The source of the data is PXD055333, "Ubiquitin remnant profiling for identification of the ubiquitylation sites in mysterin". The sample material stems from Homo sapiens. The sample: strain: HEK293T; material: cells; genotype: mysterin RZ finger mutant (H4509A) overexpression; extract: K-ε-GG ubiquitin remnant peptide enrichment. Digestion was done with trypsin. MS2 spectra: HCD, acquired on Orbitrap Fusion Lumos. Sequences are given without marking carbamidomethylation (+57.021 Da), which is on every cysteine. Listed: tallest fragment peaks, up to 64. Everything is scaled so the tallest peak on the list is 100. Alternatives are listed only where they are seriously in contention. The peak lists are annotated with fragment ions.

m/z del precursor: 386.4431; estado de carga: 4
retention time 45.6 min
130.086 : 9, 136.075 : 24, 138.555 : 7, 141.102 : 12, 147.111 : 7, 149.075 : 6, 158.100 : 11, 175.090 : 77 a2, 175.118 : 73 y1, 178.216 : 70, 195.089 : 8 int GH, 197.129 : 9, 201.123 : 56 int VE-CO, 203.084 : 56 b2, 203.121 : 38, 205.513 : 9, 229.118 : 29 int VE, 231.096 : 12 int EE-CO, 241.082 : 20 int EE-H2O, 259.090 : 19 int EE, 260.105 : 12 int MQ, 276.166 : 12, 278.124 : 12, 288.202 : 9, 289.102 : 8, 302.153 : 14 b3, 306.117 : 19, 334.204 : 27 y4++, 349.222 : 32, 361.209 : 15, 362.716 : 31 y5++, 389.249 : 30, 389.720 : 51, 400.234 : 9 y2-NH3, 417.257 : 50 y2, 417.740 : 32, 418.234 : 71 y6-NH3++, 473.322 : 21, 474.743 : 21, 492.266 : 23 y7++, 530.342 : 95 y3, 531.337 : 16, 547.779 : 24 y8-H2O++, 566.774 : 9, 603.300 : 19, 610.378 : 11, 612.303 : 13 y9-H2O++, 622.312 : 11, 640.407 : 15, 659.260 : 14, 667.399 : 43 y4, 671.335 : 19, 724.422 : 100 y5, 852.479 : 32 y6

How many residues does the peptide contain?
12 residues.

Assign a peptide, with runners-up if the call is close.
AMVEEMQGHLK[GG]R (99%)